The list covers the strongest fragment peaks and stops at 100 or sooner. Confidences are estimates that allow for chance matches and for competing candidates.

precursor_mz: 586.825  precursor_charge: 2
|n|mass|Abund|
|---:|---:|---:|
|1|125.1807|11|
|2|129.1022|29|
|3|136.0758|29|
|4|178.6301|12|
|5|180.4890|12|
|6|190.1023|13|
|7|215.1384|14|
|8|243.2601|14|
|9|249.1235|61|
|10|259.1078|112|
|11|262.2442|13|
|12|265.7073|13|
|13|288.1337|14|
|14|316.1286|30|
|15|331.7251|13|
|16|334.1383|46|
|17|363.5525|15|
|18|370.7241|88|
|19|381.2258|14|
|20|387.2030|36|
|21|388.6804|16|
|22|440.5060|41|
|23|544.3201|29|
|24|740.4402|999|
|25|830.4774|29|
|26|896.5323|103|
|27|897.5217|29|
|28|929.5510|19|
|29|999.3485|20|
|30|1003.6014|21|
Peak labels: 544.3201 -> y4; 740.4402 -> y6; 370.7241 -> y6++; 896.5323 -> y8; 334.1383 -> b3; 259.1078 -> b2-H2O; 316.1286 -> b3-H2O; 249.1235 -> a2
Leading candidate: EFGVPVQLQR, fairly high
Modified residues: none
Precursor neutral mass: 1171.635 Da
Order not shown by the fragments: E1-F2, P5-V6, Q7-R10

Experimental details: Sample organism: Arabidopsis thaliana. Co-immunoprecipitation with anti-YFP beads coupled to shotgun proteomics was used to identify proteins bound to the plastid protein MKIP1 in Arabidopsis lines expressing MKIP1-YFP, with untransformed wild-type (Col-0) plants as controls. Three independent experiments with multiple replicate plants were analysed separately. Soluble leaf proteins immunoprecipitated with anti-YFP µMACS beads; TCA precipitation, microwave trypsin digestion, optional Phoenix cleanup; nanoAcquity C18 90-min gradient, Q Exactive DDA top12 HCD; MaxQuant. Recorded for this sample: strain: Col-0; extract: anti-YFP co-immunoprecipitate. Protease for the digest: trypsin. Spectra from Q Exactive. Peaks come from MaxQuant's processed lists, in which most multiply charged fragments are given as 1+.